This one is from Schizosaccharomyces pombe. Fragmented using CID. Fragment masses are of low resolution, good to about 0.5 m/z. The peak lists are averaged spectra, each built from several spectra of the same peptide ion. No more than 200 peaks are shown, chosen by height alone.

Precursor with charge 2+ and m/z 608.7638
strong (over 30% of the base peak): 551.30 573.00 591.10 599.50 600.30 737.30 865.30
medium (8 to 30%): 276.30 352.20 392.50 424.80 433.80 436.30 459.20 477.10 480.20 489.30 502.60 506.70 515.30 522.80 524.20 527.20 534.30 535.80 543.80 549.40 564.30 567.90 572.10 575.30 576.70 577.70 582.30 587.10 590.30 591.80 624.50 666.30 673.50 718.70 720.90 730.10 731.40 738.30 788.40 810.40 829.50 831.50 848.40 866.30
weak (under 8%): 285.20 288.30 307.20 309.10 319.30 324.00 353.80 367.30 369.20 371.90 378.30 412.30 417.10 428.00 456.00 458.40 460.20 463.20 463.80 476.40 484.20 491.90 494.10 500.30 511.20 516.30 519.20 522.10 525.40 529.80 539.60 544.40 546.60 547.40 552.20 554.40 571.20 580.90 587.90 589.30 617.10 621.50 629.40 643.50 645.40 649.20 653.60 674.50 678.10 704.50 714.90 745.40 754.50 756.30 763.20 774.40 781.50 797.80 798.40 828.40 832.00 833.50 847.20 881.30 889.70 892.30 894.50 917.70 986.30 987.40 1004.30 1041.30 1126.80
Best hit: FGFQWDNM(+15.99)R, confident
Mods: oxidation on M8
Matched intensity: 30%
Organism: Schizosaccharomyces pombe
Assignments:
mz,ion
276.30,y4++
352.20,b3
436.30,y3
463.20,b4-NH3
480.20,b4
506.70,y7++
551.30,y4
552.20,y4 M+1
599.50,prec-H2O++
666.30,b5
737.30,y5
738.30,y5 M+1
865.30,y6
866.30,y6 M+1